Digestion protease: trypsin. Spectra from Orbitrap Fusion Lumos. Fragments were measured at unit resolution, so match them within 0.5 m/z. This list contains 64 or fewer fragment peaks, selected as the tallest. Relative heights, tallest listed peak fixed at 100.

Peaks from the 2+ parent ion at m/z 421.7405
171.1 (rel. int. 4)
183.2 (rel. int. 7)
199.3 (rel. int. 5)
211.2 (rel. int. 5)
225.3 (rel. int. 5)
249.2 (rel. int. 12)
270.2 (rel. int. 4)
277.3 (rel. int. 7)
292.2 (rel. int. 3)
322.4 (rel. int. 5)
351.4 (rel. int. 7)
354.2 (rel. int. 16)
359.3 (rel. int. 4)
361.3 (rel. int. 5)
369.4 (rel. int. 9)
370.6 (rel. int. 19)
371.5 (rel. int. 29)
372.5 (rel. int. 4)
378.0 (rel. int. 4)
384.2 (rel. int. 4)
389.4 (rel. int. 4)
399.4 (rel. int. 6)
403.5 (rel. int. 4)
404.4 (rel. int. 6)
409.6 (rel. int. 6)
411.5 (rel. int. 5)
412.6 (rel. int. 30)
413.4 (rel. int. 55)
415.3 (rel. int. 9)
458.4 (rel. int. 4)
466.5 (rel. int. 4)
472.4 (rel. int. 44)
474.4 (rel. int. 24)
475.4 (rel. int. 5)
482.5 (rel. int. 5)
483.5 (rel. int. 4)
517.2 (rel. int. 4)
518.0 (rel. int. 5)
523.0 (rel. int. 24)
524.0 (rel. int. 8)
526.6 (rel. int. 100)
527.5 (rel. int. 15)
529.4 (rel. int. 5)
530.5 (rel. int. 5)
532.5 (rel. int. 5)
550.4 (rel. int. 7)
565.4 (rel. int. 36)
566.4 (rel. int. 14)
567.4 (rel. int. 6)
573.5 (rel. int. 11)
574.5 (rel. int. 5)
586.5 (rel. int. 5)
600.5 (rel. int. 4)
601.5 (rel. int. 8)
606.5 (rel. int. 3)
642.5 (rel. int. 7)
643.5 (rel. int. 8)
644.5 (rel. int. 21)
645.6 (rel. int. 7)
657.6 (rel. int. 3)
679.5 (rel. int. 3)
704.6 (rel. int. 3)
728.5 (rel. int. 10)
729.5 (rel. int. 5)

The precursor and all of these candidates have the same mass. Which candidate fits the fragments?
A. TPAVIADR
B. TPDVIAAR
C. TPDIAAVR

Answer: A
b and y ions that find a matching peak: 10 for A, 7 for B and 5 for C.

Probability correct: 98%
Fragment annotation:
* 171.1 = a2
* 199.3 = b2
* 270.2 = b3
* 351.4 = b4-H2O
* 361.3 = y3
* 369.4 = b4
* 371.5 = y7++
* 412.6 = precursor-H2O++
* 474.4 = y4
* 475.4 = y4 13C
* 482.5 = b5
* 573.5 = y5
* 574.5 = y5 13C
* 644.5 = y6
* 645.6 = y6 13C